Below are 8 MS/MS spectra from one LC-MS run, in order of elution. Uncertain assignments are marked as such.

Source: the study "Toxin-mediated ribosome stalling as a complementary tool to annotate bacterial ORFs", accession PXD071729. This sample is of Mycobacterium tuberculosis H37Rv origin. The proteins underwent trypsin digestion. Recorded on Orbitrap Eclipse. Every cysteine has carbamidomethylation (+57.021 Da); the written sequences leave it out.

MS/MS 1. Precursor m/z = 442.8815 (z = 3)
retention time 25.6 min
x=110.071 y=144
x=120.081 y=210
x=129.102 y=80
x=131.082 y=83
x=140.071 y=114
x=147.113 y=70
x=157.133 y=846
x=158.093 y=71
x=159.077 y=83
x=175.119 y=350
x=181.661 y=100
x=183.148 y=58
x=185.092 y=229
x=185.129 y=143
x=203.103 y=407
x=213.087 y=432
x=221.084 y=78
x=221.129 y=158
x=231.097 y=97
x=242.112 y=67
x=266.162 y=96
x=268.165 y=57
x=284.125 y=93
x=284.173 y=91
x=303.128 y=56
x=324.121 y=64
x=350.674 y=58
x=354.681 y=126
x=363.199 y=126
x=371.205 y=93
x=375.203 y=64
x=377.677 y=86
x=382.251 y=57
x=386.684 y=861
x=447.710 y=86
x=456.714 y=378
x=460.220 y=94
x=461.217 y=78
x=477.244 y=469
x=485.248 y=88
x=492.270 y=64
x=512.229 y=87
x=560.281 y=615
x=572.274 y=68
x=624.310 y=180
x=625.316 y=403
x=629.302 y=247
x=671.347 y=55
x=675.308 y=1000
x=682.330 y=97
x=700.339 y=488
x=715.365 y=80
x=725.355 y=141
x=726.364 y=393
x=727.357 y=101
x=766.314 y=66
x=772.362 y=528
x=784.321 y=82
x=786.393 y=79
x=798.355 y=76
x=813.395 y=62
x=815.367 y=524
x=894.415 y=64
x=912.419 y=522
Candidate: AITEPDAGSNSHK (99%)
Mass error: +1.1 ppm
Residues whose order the peaks leave open: A1-I2, T3-E4, G8-S9
Fragment ions: 110.071 -> imm(H), 129.102 -> y1-H2O, 147.113 -> y1, 157.133 -> a2, 185.129 -> b2, 266.162 -> y2-H2O, 268.165 -> b3-H2O, 284.125 -> int. PDA, 284.173 -> y2, 350.674 -> y7^2, 371.205 -> y3, 447.710 -> y9-H2O^2, 456.714 -> y9^2, 485.248 -> y4, 512.229 -> y10-H2O^2, 629.302 -> y6, 682.330 -> y7-H2O, 700.339 -> y7, 815.367 -> y8, 894.415 -> y9-H2O, 912.419 -> y9

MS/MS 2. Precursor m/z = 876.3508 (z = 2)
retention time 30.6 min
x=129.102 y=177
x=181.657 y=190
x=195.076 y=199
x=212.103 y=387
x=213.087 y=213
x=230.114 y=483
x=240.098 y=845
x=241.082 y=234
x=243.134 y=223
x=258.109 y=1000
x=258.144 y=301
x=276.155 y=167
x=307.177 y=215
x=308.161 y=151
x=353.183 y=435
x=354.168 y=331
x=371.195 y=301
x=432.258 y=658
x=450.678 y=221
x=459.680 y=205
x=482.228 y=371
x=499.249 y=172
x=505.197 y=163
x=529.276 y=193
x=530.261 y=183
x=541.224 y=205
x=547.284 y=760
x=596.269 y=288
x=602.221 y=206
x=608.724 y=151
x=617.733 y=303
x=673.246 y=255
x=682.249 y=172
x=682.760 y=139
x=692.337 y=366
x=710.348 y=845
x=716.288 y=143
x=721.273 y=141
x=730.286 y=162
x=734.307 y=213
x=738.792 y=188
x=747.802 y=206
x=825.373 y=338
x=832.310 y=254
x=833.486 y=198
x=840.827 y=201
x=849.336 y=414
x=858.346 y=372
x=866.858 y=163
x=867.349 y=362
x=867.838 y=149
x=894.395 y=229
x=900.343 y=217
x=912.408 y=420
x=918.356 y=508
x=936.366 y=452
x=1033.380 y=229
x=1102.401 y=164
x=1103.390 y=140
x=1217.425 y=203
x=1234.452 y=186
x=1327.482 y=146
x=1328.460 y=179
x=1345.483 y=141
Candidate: QEIENSDSDYDREK plus an aluminium ion in place of three protons (+23.958 Da), site not determined (90%)
Fragment ions: 129.102 -> y1-H2O, 230.114 -> a2, 240.098 -> b2-H2O, 241.082 -> b2-NH3, 243.134 -> int. EI, 258.109 -> b2, 258.144 -> y2-H2O, 276.155 -> y2, 353.183 -> b3-H2O, 354.168 -> b3-NH3, 371.195 -> b3, 432.258 -> y3, 459.680 -> y7-H2O^2, 482.228 -> b4-H2O, 529.276 -> y4-H2O, 530.261 -> y4-NH3, 547.284 -> y4, 596.269 -> b5-H2O, 617.733 -> y10-H2O^2, 682.249 -> y11-H2O^2, 692.337 -> y5-H2O, 710.348 -> y5, 738.792 -> y12-H2O^2, 747.802 -> y12^2, 832.310 -> y6-NH3, 849.336 -> y6, 867.349 -> prec-H2O^2, 867.838 -> prec-NH3^2, 918.356 -> y7-H2O, 936.366 -> y7, 1033.380 -> y8-H2O, 1234.452 -> y10-H2O

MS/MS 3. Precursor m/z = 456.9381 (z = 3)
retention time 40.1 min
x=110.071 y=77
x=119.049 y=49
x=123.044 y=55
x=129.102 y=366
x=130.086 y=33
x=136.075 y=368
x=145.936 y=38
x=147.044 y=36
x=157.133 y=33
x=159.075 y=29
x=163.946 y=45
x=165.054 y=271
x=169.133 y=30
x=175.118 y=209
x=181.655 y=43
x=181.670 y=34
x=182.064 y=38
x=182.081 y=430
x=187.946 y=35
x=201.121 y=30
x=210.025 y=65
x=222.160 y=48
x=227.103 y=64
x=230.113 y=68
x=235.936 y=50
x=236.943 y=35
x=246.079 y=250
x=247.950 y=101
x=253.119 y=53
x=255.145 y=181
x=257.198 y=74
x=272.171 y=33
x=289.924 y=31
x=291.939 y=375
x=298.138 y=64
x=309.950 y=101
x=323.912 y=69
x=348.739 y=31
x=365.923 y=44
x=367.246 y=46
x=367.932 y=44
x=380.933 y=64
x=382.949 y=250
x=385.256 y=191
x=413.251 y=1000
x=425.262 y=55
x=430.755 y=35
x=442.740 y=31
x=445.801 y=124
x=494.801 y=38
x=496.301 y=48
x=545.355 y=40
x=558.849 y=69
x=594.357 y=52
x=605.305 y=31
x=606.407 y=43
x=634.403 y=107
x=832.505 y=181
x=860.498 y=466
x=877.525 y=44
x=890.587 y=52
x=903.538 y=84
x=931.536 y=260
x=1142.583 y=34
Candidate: KKPIRPVAPEAY (60%)
Fragment ions: 129.102 -> b2^2, 136.075 -> imm(Y), 182.081 -> y1, 253.119 -> y2, 257.198 -> b2, 298.138 -> int. APE, 367.246 -> int. PIR, 442.740 -> y8-H2O^2, 445.801 -> b8^2, 558.849 -> b10^2, 594.357 -> b11^2, 606.407 -> b5-NH3, 634.403 -> int. PIRPVA, 890.587 -> b8

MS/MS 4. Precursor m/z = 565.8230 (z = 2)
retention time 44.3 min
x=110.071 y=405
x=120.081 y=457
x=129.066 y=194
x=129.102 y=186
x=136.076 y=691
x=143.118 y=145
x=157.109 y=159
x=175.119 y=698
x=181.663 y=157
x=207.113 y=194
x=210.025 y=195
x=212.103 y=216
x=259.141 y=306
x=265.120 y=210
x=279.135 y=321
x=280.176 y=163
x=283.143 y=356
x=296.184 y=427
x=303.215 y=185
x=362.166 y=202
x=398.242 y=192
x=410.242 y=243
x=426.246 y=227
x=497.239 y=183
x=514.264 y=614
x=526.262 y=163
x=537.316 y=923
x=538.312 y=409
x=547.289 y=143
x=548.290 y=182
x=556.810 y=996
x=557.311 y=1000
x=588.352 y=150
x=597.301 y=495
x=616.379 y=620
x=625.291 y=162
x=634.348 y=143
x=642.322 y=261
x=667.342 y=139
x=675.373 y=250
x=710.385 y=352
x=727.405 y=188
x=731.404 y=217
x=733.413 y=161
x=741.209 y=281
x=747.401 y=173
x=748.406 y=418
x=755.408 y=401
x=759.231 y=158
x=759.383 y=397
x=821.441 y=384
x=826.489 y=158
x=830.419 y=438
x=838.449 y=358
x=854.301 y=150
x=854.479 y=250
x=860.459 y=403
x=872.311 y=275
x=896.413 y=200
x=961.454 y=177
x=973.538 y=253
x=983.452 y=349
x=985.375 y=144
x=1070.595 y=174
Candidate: RLEDAGLVTR as its M+1 isotope (99%)
Residues whose order the peaks leave open: A5-G6
Fragment ions: 157.109 -> y1-H2O, 175.119 -> y1, 259.141 -> y2-NH3, 497.239 -> b4-NH3, 514.264 -> b4, 556.810 -> prec-NH3^2, 557.311 -> prec-NH3^2 M+1, 616.379 -> y6, 625.291 -> b6-NH3, 642.322 -> b6, 731.404 -> y7, 755.408 -> b7, 854.479 -> b8, 860.459 -> y8, 973.538 -> y9

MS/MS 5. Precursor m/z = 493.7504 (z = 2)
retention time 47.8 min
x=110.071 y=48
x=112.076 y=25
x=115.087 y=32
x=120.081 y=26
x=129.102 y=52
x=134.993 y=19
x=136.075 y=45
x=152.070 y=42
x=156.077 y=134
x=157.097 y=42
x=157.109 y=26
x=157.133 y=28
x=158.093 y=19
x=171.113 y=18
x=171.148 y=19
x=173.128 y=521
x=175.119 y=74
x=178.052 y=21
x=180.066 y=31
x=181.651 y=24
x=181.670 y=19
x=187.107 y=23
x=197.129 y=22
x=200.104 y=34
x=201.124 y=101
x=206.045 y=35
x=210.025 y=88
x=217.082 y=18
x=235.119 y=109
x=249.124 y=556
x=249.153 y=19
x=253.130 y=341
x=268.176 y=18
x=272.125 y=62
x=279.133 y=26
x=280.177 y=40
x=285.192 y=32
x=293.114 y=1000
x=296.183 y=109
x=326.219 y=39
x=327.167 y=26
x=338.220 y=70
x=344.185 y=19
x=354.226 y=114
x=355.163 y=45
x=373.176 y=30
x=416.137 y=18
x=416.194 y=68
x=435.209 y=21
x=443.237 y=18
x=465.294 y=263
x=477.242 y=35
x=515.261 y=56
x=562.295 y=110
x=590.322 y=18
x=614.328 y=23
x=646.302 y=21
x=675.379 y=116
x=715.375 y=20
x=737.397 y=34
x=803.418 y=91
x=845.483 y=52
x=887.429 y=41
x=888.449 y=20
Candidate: VGDTVVYPH (99%)
Mass error: -0.7 ppm
Residues whose order the peaks leave open: none
Fragment ions: 110.071 -> imm(H), 129.102 -> a2, 136.075 -> imm(Y), 156.077 -> y1, 157.097 -> b2, 235.119 -> y2-H2O, 253.130 -> y2, 272.125 -> b3, 355.163 -> b4-H2O, 373.176 -> b4, 416.194 -> y3, 435.209 -> y8-H2O^2, 515.261 -> y4, 614.328 -> y5, 715.375 -> y6, 887.429 -> y8

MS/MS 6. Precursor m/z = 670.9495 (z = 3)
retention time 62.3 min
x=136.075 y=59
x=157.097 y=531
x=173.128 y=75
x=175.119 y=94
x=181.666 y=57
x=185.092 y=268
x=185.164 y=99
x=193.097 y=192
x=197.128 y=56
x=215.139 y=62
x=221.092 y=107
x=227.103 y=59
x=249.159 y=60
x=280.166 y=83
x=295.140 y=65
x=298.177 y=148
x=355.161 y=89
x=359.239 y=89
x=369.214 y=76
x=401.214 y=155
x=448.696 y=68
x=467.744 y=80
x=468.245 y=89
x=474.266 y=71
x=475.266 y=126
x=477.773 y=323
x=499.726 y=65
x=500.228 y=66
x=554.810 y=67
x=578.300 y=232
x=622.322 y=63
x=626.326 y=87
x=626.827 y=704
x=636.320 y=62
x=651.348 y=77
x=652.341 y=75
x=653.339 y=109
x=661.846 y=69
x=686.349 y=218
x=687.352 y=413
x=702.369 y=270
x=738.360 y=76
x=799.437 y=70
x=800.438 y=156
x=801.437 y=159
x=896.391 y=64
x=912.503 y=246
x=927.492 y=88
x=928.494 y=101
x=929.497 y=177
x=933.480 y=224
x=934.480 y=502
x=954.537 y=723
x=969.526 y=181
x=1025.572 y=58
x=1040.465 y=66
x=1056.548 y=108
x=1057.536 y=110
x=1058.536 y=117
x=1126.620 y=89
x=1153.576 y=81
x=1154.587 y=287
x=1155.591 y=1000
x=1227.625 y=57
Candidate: AGADQYEFTMHADGDPER as its M+1 isotope (25%)
Fragment ions: 136.075 -> imm(Y), 175.119 -> y1, 401.214 -> y3, 448.696 -> y8^2, 896.391 -> y8

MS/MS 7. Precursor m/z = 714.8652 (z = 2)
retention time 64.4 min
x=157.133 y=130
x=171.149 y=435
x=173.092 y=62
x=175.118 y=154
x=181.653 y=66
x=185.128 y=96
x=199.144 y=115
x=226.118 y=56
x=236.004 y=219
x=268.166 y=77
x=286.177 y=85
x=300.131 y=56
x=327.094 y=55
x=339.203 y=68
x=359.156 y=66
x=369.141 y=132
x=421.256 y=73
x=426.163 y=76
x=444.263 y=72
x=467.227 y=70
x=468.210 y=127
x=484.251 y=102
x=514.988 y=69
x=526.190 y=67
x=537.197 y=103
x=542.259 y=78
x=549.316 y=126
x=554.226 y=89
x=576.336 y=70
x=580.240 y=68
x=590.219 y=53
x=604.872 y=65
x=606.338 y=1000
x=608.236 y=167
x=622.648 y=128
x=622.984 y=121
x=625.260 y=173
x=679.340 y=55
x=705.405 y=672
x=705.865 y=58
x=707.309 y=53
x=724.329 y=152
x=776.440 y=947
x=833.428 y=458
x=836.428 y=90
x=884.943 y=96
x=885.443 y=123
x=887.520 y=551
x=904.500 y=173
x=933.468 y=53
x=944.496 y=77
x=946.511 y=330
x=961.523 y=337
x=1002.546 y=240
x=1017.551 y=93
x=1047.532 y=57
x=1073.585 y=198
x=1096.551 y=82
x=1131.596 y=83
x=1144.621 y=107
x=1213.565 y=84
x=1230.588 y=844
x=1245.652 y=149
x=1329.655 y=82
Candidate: VVD[Dehydrated]GDGQAVGGAFVR (60%); or VVDGD[Dehydrated]GQAVGGAFVR (30%)
Too few site-determining ions to place the modification firmly.
Fragment ions (first sequence): 171.149 -> a2, 175.118 -> y1, 199.144 -> b2, 268.166 -> a3, 327.094 -> int. D[Dehydrated]GDG, 369.141 -> int. VD[Dehydrated]GD, 421.256 -> y3, 468.210 -> b5, 549.316 -> y5, 606.338 -> y6, 705.405 -> y7, 705.865 -> prec-H2O^2, 724.329 -> b8, 776.440 -> y8, 904.500 -> y9, 944.496 -> y10-NH3, 961.523 -> y10, 1213.565 -> y13-NH3, 1230.588 -> y13, 1329.655 -> y14

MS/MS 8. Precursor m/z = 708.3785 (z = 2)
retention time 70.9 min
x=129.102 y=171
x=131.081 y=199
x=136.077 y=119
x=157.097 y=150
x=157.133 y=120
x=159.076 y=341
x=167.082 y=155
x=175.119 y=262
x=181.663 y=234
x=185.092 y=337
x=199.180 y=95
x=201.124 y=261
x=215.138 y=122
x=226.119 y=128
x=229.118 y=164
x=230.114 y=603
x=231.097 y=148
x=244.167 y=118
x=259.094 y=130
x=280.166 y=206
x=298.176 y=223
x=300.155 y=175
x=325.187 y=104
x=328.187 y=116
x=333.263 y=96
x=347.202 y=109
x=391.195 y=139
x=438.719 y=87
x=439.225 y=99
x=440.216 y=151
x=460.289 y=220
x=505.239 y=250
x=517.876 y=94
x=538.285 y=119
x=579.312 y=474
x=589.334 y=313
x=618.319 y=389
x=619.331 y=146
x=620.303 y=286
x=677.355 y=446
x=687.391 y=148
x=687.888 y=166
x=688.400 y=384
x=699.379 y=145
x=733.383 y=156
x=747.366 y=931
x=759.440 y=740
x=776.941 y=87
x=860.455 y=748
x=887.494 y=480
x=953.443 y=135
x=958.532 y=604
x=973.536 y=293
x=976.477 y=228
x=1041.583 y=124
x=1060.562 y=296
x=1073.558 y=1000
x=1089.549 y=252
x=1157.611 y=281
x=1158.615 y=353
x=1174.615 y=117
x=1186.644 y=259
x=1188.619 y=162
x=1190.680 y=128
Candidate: SAALDAQAVELTAR (99%)
Mass error: +0.6 ppm
Residues whose order the peaks leave open: S1-A2, T12-A13
Fragment ions: 131.081 -> a2, 159.076 -> b2, 175.119 -> y1, 230.114 -> b3, 300.155 -> int. ALD, 325.187 -> b4-H2O, 347.202 -> y3, 440.216 -> b5-H2O, 460.289 -> y4, 589.334 -> y5, 688.400 -> y6, 699.379 -> prec-H2O^2, 759.440 -> y7, 887.494 -> y8, 958.532 -> y9, 1073.558 -> y10, 1186.644 -> y11